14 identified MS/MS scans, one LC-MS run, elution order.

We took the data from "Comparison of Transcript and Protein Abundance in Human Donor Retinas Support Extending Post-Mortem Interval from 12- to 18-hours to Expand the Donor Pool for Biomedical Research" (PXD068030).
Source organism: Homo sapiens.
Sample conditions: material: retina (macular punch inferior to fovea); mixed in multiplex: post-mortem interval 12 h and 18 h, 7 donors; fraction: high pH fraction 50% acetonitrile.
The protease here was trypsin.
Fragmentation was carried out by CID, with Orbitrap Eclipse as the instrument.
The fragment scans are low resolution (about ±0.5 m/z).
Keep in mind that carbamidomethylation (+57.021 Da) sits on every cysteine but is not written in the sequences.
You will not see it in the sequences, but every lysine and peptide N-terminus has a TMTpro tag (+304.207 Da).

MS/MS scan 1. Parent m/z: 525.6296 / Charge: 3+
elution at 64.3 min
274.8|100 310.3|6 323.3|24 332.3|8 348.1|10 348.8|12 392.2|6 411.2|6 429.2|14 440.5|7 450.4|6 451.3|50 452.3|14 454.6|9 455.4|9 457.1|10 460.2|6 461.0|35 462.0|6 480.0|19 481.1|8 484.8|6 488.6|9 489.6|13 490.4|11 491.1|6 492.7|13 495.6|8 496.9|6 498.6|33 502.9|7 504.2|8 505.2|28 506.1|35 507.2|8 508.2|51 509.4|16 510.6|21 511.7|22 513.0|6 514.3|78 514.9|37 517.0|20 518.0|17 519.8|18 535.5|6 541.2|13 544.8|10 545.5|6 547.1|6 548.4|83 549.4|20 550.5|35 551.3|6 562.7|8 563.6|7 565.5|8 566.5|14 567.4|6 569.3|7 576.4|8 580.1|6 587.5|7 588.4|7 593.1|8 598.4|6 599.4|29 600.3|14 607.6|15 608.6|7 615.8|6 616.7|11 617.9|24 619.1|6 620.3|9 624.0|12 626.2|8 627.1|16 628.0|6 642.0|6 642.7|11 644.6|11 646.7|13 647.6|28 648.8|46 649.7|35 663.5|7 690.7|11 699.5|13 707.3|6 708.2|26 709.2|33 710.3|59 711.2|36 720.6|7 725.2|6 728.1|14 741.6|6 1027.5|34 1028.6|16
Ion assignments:
451.3  y1
548.4  y2
274.8  y2^2
663.5  y3
332.3  y3^2
599.4  b2
457.1  b5^2
1027.5  b6
514.3  b6^2
562.7  y7^2 or b7^2
519.8  prec-18^3
549.4  y2 isotope
600.3  b2 isotope
1028.6  b6 isotope
Proposed sequence: FFPDTDPK - 98%
Precursor mass error: +2.0 ppm

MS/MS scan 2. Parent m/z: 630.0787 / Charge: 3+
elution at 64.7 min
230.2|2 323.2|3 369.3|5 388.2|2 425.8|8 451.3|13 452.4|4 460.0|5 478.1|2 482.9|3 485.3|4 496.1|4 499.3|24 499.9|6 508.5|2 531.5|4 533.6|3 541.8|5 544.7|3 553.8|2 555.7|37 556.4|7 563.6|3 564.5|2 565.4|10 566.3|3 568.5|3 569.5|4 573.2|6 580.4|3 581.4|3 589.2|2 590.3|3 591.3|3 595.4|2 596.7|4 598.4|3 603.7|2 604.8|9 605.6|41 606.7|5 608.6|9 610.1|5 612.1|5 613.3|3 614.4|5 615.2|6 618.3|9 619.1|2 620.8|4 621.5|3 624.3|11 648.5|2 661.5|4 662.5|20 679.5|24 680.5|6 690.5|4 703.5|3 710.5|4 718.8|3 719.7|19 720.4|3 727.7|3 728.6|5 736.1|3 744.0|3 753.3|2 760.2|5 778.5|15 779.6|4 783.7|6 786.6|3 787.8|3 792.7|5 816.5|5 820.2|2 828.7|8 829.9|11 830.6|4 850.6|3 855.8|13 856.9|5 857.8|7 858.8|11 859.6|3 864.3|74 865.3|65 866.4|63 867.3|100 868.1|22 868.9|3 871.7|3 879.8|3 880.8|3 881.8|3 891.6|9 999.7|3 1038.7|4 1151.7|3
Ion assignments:
451.3  y1
565.4  y2
679.5  y3
778.5  y4
891.6  y5
1038.7  y6
1151.7  y7
850.6  b2
499.3  b3^2
555.7  b4^2
605.6  b5^2
662.5  b6^2
719.7  b7^2
661.5  y3-18
624.3  prec-18^3
452.4  y1 isotope
566.3  y2 isotope
680.5  y3 isotope
779.6  y4 isotope
Proposed sequence: KLFLVNNK - 99%
Precursor mass error: +0.8 ppm

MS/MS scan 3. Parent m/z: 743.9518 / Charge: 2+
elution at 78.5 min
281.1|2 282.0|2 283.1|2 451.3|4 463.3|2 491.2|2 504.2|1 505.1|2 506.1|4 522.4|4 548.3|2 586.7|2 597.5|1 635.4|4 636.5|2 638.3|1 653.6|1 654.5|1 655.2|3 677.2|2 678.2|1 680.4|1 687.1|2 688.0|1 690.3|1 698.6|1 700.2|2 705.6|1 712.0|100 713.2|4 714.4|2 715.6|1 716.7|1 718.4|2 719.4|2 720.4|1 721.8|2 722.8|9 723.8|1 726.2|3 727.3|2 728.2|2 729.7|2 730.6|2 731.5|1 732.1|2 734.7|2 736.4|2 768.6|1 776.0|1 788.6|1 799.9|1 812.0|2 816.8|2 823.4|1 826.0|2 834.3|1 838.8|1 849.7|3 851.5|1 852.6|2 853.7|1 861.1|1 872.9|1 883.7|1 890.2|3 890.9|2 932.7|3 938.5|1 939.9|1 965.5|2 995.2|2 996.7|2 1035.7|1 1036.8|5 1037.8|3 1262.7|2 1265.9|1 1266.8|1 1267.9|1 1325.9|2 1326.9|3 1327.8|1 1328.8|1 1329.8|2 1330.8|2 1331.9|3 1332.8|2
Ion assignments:
451.3  y1
522.4  y2
635.4  y3
849.7  y5
996.7  y6
491.2  b1
852.6  b4
1036.8  b6
636.5  y3 isotope
853.7  b4 isotope
1037.8  b6 isotope
Proposed sequence: WM(+15.99)LTLAK - 90%
Precursor mass error: +1.1 ppm

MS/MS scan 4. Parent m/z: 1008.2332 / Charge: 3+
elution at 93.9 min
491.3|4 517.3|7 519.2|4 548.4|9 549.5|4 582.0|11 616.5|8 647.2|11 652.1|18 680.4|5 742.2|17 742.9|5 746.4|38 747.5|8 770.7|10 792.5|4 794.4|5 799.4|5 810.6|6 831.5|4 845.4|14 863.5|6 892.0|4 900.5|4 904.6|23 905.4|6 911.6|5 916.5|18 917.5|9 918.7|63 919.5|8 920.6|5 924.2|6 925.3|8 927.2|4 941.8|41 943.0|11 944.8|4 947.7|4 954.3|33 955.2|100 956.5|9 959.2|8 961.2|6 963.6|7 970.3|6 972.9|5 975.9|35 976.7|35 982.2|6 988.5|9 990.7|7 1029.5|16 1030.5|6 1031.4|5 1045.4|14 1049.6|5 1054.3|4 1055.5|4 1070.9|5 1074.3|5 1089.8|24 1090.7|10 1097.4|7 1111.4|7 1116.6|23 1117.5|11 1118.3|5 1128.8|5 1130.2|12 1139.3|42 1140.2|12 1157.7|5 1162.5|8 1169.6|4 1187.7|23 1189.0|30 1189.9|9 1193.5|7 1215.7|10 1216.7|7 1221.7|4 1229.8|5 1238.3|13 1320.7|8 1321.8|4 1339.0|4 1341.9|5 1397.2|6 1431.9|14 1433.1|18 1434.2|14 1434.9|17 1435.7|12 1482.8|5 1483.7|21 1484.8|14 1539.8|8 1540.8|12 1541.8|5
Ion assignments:
548.4  y2
746.4  y4
810.6  y10^2
924.2  y13^2
491.3  b1
1029.5  b5
918.7  b10^2
1139.3  b15^2
1238.3  b17^2
1215.7  b7-18
1130.2  b15-18^2
1187.7  y9 or b16^2
747.5  y4 isotope
1030.5  b5 isotope
1216.7  b7-18 isotope
Proposed sequence: WFYIDFGGLKPAGSEPTPK - 98%
Precursor mass error: -0.3 ppm

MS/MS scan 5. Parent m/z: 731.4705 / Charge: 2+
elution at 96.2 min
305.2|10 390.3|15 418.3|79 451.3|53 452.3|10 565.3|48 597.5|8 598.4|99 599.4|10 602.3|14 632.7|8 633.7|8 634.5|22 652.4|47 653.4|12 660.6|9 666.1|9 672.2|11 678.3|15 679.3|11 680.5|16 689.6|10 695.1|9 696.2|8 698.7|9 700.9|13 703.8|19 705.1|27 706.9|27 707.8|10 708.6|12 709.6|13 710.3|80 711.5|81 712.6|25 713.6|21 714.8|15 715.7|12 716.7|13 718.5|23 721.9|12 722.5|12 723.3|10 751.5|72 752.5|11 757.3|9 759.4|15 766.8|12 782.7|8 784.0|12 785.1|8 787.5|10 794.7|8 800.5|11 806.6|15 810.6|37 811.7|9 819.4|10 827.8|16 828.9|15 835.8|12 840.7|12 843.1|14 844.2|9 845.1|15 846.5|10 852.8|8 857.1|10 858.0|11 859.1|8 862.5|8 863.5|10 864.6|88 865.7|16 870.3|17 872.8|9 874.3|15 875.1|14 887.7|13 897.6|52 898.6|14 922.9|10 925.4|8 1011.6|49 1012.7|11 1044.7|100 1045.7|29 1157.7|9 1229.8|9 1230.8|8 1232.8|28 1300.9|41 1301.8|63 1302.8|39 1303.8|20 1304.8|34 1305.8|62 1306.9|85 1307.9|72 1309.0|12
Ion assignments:
451.3  y1
598.4  y2
711.5  y3
810.6  y4
897.6  y5
1044.7  y6
418.3  b1
565.3  b2
652.4  b3
751.5  b4
864.6  b5
1011.6  b6
634.5  b3-18
846.5  b5-18
390.3  a1
722.5  prec-18^2
452.3  y1 isotope
599.4  y2 isotope
653.4  b3 isotope
712.6  y3 isotope
752.5  b4 isotope
811.7  y4 isotope
865.7  b5 isotope
898.6  y5 isotope
1012.7  b6 isotope
1045.7  y6 isotope
Proposed sequence: LFSVIFK - 99%
Precursor mass error: +0.8 ppm

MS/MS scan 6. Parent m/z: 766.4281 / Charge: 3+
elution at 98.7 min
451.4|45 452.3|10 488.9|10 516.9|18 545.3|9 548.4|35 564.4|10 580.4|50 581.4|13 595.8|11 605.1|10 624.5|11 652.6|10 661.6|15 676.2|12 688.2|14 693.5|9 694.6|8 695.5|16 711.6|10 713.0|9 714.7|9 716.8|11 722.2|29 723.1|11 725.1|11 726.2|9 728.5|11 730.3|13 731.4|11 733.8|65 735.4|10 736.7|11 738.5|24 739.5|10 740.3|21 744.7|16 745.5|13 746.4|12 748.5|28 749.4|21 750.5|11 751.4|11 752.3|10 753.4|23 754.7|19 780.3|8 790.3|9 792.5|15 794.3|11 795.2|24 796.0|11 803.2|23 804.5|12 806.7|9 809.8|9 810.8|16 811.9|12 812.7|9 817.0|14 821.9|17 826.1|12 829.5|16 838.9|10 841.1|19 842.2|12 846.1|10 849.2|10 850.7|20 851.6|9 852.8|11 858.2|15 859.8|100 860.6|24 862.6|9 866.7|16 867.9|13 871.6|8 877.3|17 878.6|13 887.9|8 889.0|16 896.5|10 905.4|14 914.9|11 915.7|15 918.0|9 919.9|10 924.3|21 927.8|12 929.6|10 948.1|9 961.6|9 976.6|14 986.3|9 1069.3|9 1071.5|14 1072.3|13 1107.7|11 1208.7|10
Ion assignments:
451.4  y1
580.4  y2
693.5  y3
661.6  y9^2
976.6  b5
1107.7  b6
1208.7  b7
605.1  b7^2
859.8  b12^2
452.3  y1 isotope
581.4  y2 isotope
Proposed sequence: ILCWVMTGPQNLEK - 99%
Precursor mass error: +2.4 ppm

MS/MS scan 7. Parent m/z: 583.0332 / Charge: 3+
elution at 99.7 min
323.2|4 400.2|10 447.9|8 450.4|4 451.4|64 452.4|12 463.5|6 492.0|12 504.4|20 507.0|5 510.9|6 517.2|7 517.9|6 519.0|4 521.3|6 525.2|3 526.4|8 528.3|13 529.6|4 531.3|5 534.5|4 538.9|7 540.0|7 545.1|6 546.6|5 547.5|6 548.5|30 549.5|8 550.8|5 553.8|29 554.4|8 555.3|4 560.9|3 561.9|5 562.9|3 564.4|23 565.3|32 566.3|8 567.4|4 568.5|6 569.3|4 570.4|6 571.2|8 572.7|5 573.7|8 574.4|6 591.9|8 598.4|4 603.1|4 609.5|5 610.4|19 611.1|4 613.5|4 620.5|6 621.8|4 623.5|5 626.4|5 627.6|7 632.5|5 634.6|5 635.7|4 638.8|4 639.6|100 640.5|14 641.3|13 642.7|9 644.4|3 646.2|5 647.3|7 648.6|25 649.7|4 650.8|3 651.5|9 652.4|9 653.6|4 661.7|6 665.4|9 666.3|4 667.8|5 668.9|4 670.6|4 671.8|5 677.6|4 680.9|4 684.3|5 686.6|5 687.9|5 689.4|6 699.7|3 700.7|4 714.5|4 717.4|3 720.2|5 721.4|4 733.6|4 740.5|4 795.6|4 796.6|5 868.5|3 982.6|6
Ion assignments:
451.4  y1
564.4  y2
651.5  y3
574.4  b3
721.4  b4
868.5  b5
982.6  b7
492.0  b7^2
548.5  b8^2
648.6  b10^2
504.4  y7-18^2
639.6  b10-18^2
452.4  y1 isotope
Proposed sequence: VAVFFGGLSIK with an M+1 precursor - 90%

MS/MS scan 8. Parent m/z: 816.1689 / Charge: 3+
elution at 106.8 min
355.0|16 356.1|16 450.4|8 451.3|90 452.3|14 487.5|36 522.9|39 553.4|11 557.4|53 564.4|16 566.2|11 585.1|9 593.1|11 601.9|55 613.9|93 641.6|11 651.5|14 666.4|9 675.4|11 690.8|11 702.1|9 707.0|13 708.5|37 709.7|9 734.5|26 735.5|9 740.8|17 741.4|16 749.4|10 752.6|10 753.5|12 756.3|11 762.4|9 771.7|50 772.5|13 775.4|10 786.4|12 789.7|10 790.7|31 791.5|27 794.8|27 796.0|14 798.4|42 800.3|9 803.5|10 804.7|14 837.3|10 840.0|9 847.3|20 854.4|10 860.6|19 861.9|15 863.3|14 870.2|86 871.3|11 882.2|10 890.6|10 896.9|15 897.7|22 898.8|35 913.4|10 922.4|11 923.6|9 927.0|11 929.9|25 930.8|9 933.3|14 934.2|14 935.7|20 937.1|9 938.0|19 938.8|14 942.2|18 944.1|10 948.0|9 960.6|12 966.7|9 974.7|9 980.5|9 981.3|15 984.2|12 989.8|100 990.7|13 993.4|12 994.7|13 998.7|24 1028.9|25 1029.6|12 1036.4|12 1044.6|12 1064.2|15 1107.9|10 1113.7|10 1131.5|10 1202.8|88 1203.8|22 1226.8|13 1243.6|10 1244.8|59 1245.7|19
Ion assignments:
451.3  y1
564.4  y2
651.5  y3
708.5  y4
935.7  y6
1202.8  y9
601.9  y9^2
702.1  y11^2
1036.4  y18^2
675.4  b4
860.6  b6
487.5  b7^2
1044.6  b8
522.9  b8^2
1244.8  b10
870.2  b15^2
898.8  b16^2
942.2  b17^2
998.7  b18^2
1113.7  b9-18
557.4  b9-18^2
1226.8  b10-18
613.9  b10-18^2
989.8  b18-18^2
452.3  y1 isotope
1203.8  y9 isotope
1245.7  b10 isotope
Proposed sequence: ASVLGQLASLPGLNLGSLK - 99%
Precursor mass error: +1.3 ppm

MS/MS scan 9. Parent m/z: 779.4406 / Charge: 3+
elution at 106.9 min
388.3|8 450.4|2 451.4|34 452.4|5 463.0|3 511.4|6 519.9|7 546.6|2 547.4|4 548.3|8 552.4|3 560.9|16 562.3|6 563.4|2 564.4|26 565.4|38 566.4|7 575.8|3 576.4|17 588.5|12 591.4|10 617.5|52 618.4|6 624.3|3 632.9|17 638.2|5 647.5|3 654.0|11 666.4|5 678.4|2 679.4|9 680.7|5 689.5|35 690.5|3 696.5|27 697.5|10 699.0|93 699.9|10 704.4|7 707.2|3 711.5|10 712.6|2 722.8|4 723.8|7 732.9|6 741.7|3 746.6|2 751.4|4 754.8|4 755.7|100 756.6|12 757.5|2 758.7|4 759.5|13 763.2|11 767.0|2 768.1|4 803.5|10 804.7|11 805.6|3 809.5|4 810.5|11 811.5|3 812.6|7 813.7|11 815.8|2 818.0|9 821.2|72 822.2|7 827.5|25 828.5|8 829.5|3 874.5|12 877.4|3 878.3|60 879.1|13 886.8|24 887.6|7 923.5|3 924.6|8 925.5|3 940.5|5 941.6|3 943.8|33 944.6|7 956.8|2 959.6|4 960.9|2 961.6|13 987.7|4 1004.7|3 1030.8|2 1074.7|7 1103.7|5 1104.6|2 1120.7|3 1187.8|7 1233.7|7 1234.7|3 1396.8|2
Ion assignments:
451.4  y1
565.4  y2
696.5  y3
827.5  y4
940.5  y5
647.5  b4
810.5  b5
924.6  b6
1120.7  b8
560.9  b8^2
1233.7  b9
617.5  b9^2
1396.8  b10
699.0  b10^2
755.7  b11^2
821.2  b12^2
886.8  b13^2
943.8  b14^2
548.3  y2-17
679.4  y3-17
452.4  y1 isotope
566.4  y2 isotope
697.5  y3 isotope
811.5  b5 isotope
828.5  y4 isotope
925.5  b6 isotope
941.6  y5 isotope
1234.7  b9 isotope
Proposed sequence: SAAIYNPVIYIMMNK - 99%
Precursor mass error: +3.0 ppm

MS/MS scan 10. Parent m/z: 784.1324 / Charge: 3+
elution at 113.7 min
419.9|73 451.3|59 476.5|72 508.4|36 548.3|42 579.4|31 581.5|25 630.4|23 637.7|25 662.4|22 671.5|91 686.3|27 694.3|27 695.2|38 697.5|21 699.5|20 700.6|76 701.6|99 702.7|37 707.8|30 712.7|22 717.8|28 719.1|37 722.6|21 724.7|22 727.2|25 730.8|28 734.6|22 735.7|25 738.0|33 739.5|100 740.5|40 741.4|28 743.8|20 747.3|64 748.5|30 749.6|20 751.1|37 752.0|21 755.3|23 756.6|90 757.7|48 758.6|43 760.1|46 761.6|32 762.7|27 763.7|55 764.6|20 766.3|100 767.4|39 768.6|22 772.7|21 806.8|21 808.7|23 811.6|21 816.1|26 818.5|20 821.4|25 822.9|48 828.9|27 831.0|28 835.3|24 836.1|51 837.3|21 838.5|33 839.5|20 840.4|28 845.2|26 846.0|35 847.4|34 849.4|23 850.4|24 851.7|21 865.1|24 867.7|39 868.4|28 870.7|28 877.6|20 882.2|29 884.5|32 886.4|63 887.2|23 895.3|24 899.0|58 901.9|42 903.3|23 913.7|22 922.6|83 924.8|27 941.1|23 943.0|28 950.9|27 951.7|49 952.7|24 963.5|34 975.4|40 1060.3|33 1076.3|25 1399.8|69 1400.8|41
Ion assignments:
963.5  y8
1399.8  y12
700.6  y12^2
630.4  b3
701.6  b4
838.5  b5
419.9  b5^2
951.7  b6
476.5  b6^2
581.5  b8^2
975.4  b14^2
1060.3  b16^2
702.7  b4 isotope
839.5  b5 isotope
952.7  b6 isotope
1400.8  y12 isotope
Proposed sequence: VIIAHLPLLICCLQGLGR - 99%
Precursor mass error: +1.7 ppm

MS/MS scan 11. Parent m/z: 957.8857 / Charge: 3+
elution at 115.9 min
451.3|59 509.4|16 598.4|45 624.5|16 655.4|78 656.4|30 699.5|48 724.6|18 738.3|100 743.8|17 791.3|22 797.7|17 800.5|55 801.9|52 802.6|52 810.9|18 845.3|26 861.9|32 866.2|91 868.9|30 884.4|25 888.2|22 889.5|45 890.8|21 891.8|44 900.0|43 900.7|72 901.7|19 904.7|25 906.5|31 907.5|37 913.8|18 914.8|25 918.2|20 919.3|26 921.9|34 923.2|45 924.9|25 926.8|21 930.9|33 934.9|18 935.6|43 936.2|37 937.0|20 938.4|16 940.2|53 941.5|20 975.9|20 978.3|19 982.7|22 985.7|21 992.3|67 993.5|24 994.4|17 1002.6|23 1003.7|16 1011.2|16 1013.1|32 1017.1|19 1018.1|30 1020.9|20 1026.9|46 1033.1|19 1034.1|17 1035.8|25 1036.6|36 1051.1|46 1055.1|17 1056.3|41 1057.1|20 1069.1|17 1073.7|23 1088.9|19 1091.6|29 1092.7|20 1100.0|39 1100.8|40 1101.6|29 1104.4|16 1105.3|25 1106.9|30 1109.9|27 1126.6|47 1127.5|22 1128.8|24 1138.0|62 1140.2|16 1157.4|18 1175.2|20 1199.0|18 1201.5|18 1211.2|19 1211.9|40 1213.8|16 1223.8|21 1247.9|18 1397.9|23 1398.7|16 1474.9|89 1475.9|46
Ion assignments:
451.3  y1
598.4  y2
655.4  y3
802.6  y4
889.5  y5
1002.6  y6
1073.7  y7
1397.9  y10
699.5  y10^2
1033.1  y16^2
906.5  b5
1247.9  b8
1474.9  b10
738.3  b10^2
900.0  b13^2
935.6  b14^2
992.3  b15^2
1035.8  b16^2
1138.0  b18^2
1128.8  b18-18^2
926.8  y14^2 or b14-18^2
1211.2  b19^2 or y19-18^2
656.4  y3 isotope
1003.7  y6 isotope
1475.9  b10 isotope
Proposed sequence: QIFNVNNLNLPQVALSFGFK - 99%
Precursor mass error: +1.7 ppm

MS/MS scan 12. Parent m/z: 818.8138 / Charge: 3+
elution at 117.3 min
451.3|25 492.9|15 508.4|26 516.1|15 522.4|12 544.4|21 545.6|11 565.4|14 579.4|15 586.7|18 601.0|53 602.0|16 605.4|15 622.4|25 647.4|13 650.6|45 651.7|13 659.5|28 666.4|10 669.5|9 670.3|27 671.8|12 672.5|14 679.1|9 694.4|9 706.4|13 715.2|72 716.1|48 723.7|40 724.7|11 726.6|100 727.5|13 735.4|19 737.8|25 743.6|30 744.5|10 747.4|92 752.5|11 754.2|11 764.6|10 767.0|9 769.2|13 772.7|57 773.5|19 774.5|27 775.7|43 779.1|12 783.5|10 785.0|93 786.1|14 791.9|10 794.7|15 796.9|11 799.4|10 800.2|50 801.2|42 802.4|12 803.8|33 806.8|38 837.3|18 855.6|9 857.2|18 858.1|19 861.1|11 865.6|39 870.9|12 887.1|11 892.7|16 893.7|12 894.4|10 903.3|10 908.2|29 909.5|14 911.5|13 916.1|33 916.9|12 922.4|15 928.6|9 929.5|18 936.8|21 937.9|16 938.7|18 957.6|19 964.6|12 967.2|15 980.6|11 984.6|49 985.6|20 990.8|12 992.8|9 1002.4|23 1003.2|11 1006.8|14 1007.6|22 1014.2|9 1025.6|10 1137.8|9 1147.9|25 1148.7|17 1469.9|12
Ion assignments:
451.3  y1
723.7  y4
911.5  y6
1137.8  y8
1002.4  y16^2
1147.9  b7
659.5  b9^2
772.7  b11^2
650.6  b9-18^2
565.4  y2 or b2
724.7  y4 isotope
Proposed sequence: FLEPWLGLGLLTSTGNK - 90%
Precursor mass error: +0.7 ppm

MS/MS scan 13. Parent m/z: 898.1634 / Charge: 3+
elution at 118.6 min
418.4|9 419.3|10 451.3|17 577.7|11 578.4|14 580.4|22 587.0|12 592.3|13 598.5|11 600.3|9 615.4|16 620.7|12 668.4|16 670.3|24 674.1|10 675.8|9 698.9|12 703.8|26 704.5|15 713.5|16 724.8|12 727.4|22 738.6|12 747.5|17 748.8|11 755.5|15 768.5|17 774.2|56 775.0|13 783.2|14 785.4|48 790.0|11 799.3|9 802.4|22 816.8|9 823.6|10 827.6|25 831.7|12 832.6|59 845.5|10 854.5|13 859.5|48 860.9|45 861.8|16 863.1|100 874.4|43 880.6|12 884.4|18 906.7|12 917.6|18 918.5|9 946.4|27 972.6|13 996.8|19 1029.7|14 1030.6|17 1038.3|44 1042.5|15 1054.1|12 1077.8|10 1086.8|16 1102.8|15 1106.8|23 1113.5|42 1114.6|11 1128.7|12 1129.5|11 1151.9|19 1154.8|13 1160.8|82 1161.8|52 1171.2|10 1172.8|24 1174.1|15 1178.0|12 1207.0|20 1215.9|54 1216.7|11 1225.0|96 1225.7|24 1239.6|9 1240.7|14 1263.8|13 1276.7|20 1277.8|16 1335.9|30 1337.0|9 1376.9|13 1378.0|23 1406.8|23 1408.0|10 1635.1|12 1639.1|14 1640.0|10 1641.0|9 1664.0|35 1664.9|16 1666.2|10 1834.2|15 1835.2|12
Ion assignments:
600.3  y5
802.4  y7
859.5  y8
1029.7  y10
1128.7  y11
1172.8  b8
1335.9  b9
1406.8  b10
747.5  b11^2
783.2  b12^2
1664.0  b13
832.6  b13^2
860.9  b14^2
1834.2  b15
917.6  b15^2
996.8  b17^2
1160.8  b20^2
1225.0  b21^2
785.4  y7-17
738.6  b11-18^2
774.2  b12-18^2
823.6  b13-18^2
1038.3  b18-18^2
1151.9  b20-18^2
1215.9  b21-18^2
972.6  y9 or a6
1337.0  b9 isotope
1408.0  b10 isotope
1664.9  b13 isotope
1835.2  b15 isotope
Proposed sequence: QIVEILTAYASAVGIGTTQVQPE - 90%
Precursor mass error: +1.0 ppm

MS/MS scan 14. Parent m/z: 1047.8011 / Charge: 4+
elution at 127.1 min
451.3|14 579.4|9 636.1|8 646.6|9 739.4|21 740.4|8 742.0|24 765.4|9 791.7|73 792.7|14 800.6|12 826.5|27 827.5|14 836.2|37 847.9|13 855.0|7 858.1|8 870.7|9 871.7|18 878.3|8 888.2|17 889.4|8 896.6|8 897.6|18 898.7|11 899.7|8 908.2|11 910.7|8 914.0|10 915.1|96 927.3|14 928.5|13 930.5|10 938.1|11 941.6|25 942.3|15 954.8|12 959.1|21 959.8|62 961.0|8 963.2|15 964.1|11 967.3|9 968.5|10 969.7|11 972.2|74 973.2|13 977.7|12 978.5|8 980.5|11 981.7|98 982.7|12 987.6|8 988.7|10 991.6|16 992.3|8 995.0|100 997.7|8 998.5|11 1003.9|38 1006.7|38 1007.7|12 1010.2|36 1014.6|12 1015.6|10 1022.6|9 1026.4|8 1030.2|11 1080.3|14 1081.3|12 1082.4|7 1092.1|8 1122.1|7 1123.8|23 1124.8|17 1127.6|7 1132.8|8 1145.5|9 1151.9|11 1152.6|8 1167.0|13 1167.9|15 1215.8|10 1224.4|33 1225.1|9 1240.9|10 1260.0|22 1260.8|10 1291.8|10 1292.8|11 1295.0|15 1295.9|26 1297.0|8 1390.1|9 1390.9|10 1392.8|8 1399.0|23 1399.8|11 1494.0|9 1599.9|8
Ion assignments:
451.3  y1
579.4  y2
739.4  y3
826.5  y4
897.6  y5
968.5  y6
1291.8  y9
646.6  y9^2
1392.8  y10
1006.7  y16^2
1224.4  y20^2
1260.0  y21^2
765.4  b4
1022.6  b6
1599.9  b11
836.2  b12^2
972.2  b15^2
1132.8  b18^2
1399.0  b23^2
1152.6  b7-17
1080.3  y17^2 or b17-18^2
1123.8  y18^2 or b18-18^2
740.4  y3 isotope
827.5  y4 isotope
898.7  y5 isotope
Proposed sequence: TVFIQEFTETVAANSSFSQSFAVTPILAASCQK - 99%
Precursor mass error: +0.2 ppm